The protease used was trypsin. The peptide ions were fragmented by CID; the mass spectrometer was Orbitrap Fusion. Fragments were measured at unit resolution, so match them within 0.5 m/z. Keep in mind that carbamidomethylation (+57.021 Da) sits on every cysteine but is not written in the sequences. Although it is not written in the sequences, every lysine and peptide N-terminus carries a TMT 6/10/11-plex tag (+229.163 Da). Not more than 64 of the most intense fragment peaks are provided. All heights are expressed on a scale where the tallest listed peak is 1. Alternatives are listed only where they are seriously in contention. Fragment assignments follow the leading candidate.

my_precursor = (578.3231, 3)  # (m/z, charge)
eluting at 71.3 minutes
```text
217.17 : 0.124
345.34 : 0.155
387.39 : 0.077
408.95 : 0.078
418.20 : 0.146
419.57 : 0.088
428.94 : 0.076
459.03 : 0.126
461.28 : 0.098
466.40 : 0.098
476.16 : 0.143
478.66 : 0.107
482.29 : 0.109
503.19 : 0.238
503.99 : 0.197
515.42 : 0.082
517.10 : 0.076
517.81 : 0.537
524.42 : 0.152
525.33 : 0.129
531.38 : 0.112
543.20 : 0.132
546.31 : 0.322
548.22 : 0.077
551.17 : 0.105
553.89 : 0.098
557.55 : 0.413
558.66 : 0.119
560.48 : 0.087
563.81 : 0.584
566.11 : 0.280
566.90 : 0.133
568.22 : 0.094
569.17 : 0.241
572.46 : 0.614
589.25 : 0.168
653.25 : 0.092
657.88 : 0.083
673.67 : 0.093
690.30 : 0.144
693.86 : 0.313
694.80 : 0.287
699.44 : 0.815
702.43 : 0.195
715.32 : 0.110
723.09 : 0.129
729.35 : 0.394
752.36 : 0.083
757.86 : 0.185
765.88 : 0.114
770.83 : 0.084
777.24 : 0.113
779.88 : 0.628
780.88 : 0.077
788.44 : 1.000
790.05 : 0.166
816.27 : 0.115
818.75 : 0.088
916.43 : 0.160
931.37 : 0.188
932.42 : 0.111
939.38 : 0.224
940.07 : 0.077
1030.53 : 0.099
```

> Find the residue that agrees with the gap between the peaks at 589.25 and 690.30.
The separation is 101.05, consistent with threonine (T) at residue mass 101.05.

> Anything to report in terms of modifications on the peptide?
No modification to report.

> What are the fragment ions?
418.20 is y4 | 531.38 is y5 | 699.44 is y7 | 478.66 is y9^2 | 345.34 is b1 | 476.16 is b2 | 589.25 is b3 | 690.30 is b4 | 777.24 is b5 | 517.81 is b7^2 | 693.86 is b11^2 | 729.35 is b12^2 | 779.88 is b13^2 | 557.55 is b8-H2O^2 | 572.46 is precursor-H2O^3

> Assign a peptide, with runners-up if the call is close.
DMITSTRPALAATR (99%)